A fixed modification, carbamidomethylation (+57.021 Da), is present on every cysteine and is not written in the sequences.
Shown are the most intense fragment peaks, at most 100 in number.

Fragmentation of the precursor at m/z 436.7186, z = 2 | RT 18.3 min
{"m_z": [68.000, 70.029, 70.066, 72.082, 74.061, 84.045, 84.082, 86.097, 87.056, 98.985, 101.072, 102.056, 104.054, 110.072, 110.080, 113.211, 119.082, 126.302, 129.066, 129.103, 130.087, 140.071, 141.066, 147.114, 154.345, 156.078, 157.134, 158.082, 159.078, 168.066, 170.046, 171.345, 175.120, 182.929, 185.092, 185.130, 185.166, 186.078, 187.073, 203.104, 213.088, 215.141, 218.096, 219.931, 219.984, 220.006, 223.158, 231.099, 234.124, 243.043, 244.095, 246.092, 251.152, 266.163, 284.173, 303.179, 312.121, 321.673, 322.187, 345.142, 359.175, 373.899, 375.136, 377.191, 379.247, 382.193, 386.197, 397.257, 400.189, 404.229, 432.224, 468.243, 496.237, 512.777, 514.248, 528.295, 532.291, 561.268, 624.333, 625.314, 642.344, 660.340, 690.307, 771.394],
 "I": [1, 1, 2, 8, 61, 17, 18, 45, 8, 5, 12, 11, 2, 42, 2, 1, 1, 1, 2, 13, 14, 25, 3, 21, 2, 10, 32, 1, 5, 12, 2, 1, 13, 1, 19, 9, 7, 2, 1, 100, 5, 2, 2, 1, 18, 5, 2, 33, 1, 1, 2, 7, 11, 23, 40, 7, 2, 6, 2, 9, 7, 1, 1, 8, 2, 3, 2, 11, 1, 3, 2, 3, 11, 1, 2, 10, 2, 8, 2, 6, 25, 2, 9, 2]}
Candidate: TENMLHK
Estimated probability: 0.99
PTMs: none
Calculated mass: 871.4222 Da
Bond coverage: 6 of 6
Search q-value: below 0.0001
Protein: Ryanodine receptor (RyR, Q24498)
Residues: 3475-3481
Organism: Drosophila melanogaster
Precursor neutral mass: 871.423 Da
Order not shown by the fragments: none
Annotated peaks:
a1: 74.061
imm(E-H2O): 84.045
imm(K-NH3): 84.082
imm(L/I): 86.097
imm(N): 87.056
imm(E): 102.056
imm(M): 104.054
imm(H): 110.072
y1-H2O: 129.103
y1-NH3: 130.087
y1: 147.114
a2: 203.104
b2-H2O: 213.088
internal NM-CO: 218.096
internal LH-CO: 223.158
b2: 231.099
internal EN: 244.095
internal NM: 246.092
internal LH: 251.152
y2-H2O: 266.163
y2: 284.173
y5++: 321.673
b3: 345.142
internal NML: 359.175
internal ENM: 375.136
y6-H2O++: 377.191
y3-H2O: 379.247
internal MLH: 382.193
y6++: 386.197
y3: 397.257
internal NMLH: 496.237
y4: 528.295
y5-NH3: 625.314
y5: 642.344
y6: 771.394

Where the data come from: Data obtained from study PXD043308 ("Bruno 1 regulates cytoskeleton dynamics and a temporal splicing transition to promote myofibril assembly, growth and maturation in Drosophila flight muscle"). The biological source of the sample is Drosophila melanogaster. Sample details: material: flight muscle. Protease used: trypsin. Which instrument and fragmentation? Q Exactive HF and HCD.